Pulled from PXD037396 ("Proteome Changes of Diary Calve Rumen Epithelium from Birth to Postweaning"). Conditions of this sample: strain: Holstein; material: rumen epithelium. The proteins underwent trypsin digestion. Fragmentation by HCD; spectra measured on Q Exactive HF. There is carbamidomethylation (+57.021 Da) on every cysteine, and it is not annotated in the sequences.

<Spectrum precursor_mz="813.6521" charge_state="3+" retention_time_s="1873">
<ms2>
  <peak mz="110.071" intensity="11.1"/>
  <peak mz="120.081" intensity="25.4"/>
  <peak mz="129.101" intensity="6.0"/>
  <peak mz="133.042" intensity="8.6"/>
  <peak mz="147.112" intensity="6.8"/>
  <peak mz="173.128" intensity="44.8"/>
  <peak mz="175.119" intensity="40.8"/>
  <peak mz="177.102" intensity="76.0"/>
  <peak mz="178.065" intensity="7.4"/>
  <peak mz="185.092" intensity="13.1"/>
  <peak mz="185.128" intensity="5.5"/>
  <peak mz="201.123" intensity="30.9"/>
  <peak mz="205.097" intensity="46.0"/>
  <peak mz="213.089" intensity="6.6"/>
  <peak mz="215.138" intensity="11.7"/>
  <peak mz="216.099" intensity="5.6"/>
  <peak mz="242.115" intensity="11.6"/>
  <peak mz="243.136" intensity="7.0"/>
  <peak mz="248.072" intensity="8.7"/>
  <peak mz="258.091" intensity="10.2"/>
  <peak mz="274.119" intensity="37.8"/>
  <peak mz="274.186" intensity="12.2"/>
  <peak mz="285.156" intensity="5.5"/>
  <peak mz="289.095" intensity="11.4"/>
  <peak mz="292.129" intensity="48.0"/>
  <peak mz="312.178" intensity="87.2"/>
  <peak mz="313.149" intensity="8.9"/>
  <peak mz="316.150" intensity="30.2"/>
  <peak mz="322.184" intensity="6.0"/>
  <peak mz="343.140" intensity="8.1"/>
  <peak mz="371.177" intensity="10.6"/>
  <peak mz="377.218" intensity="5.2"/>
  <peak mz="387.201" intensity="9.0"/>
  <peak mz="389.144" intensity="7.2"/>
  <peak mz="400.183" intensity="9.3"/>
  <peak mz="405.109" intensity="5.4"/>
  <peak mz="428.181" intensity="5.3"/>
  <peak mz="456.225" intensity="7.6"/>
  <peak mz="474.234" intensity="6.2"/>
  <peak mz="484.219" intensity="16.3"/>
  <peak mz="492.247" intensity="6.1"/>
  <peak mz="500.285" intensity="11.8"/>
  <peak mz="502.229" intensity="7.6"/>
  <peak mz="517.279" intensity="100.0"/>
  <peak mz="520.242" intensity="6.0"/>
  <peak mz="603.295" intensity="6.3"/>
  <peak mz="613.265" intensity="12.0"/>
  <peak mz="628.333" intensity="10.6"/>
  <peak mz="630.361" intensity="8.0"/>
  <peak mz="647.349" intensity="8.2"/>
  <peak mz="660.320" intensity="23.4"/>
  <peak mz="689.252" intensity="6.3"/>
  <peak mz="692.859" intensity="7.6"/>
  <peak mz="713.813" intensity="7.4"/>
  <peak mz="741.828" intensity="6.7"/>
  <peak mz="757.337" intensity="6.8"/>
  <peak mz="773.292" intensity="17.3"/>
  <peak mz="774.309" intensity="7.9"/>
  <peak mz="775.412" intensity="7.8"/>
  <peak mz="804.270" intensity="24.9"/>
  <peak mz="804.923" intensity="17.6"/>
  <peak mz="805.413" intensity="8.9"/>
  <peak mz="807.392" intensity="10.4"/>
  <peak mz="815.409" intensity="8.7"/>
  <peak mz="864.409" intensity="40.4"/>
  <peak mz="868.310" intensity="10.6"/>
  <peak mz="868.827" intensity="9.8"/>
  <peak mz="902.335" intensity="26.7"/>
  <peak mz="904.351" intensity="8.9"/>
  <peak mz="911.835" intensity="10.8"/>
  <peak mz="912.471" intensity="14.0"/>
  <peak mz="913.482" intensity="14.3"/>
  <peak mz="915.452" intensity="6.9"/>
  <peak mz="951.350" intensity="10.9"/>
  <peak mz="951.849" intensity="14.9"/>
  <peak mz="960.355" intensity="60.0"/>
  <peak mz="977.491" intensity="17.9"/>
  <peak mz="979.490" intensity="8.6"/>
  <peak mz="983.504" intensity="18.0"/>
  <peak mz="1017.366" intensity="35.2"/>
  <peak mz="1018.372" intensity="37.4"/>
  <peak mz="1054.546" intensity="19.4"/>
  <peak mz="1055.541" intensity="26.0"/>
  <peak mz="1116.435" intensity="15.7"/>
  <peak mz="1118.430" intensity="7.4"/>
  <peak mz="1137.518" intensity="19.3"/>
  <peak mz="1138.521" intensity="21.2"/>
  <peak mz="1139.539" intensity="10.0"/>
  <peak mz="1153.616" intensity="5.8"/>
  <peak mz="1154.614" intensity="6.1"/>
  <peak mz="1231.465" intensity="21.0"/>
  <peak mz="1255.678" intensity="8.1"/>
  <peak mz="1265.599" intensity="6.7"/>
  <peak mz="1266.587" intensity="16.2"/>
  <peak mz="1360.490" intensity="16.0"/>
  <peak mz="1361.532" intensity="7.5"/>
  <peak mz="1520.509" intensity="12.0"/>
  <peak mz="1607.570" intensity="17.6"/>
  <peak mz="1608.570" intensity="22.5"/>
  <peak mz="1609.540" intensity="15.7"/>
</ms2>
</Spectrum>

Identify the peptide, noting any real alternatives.
GFSLDPSGASCEDVDECEGN(deam)HR
Posterior probability: 0.98

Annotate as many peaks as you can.
  110.07 imm H
  120.08 imm F
  133.04 imm C(cam)
  173.13 SL-CO internal
  175.12 y1
  177.10 a2
  185.09 PS internal
  201.12 SL internal
  205.10 b2
  216.10 SGA internal
  242.12 PSG internal
  274.12 b3-H2O
  292.13 b3
  312.18 y2
  313.15 PSGA internal
  316.15 SLD internal
  387.20 b4-H2O
  400.18 PSGAS internal
  405.11 CED internal
  484.22 y4
  492.25 a5
  502.23 b5-H2O
  520.24 b5
  613.27 y5
  773.29 y6
  868.31 y15++
  902.34 y7
  911.84 y16++
  951.35 y17-H2O++
  951.85 y17-NH3++
  960.36 y17++
  1017.37 y8
  1018.37 y8 M+1
  1116.44 y9
  1231.47 y10
  1360.49 y11
  1520.51 y12
  1607.57 y13
  1608.57 y13 M+1